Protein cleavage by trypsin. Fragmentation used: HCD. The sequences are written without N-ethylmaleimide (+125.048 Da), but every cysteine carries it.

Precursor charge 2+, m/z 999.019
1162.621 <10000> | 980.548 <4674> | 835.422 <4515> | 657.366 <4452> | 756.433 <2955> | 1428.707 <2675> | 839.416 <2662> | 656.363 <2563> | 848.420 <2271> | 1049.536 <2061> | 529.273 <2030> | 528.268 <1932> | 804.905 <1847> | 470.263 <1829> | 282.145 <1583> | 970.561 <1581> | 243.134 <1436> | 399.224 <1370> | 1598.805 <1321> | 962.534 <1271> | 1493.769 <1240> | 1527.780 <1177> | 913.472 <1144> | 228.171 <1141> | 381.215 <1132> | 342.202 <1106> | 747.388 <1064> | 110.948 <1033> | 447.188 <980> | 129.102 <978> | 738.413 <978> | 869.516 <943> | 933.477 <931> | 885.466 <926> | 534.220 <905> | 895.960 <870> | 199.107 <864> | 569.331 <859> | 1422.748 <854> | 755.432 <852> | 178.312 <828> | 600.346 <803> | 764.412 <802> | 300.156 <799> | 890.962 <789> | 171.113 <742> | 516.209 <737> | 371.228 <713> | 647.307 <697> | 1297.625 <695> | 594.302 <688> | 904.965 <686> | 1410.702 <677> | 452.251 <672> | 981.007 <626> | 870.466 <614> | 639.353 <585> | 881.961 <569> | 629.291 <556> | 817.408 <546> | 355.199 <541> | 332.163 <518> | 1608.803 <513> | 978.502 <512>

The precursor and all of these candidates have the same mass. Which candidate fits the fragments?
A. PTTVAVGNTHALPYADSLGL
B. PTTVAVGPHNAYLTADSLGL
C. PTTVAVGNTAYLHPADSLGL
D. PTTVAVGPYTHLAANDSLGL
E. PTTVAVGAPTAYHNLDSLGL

A (PTTVAVGNTHALPYADSLGL). Matched b and y fragment ions: 20 for A, 16 for B, 16 for C, 15 for D and 15 for E.

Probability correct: 99%
Fragment ions: a2 at 171.113 | b2 at 199.107 | b3-H2O at 282.145 | b3 at 300.156 | int PYA at 332.163 | y4-H2O at 371.228 | b4-H2O at 381.215 | b4 at 399.224 | int PYAD at 447.188 | b5-H2O at 452.251 | b5 at 470.263 | int PYADS at 534.220 | b6 at 569.331 | int PYADSL at 647.307 | b15 2+ at 747.388 | b16 2+ at 804.905 | y8-H2O at 817.408 | y8 at 835.422 | b17-H2O 2+ at 839.416 | b17 2+ at 848.420 | y18-H2O 2+ at 890.962 | b18-H2O 2+ at 895.960 | b18 2+ at 904.965 | b19 2+ at 933.477 | b10 at 978.502 | b11 at 1049.536 | b12 at 1162.621 | y14-H2O at 1410.702 | b14 at 1422.748 | y14 at 1428.707 | b15 at 1493.769 | y15 at 1527.780 | y16 at 1598.805 | b16 at 1608.803